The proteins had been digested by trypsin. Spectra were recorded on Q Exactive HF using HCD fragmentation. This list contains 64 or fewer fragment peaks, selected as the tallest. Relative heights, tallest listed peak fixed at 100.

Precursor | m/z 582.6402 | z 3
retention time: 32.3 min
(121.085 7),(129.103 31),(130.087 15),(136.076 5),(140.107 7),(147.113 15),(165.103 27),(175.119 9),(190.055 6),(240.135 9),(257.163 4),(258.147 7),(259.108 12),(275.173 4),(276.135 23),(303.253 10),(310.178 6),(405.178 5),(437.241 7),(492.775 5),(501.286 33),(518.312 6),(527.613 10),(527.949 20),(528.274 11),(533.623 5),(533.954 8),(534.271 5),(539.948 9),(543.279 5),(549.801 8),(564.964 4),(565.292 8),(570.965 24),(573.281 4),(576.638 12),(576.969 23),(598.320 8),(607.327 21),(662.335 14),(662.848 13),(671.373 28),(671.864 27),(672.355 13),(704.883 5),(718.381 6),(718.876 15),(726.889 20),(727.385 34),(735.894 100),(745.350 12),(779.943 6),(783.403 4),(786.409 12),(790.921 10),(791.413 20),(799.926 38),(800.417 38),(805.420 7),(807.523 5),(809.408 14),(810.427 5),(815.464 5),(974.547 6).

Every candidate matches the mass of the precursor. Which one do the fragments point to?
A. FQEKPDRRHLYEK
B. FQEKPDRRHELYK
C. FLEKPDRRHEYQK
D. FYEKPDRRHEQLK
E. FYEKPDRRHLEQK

Chosen: B (FQEKPDRRHELYK). Count the b and y ions that match: 10 for A, 12 for B, 4 for C, 4 for D and 6 for E.

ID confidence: confident
Fragment assignments: 147.11 (y1 +K), 310.18 (y2 +Y), 501.29 (y7(2+)), 607.33 (y9(2+) +PD), 671.37 (y10(2+) +K), 735.89 (y11(2+) +E), 799.93 (y12(2+) +Q), 533.62 (y12(3+)), 276.14 (b2 +FQ), 405.18 (b3 +E), 745.35 (b6 +KPD), 662.34 (b10(2+)), 718.88 (b11(2+) +L), 129.10 (y1-18), 130.09 (y1-17), 492.78 (y7-17(2+)), 598.32 (y9-18(2+)), 726.89 (y11-18(2+)), 727.39 (y11-17(2+)), 790.92 (y12-18(2+)), 259.11 (b2-17), 576.64 (precursor-18(3+)), 576.97 (precursor-17(3+)), 240.14 (int EK-18), 258.15 (int EK), 136.08 (immonium Y), 533.95 (y12(3+) isotope)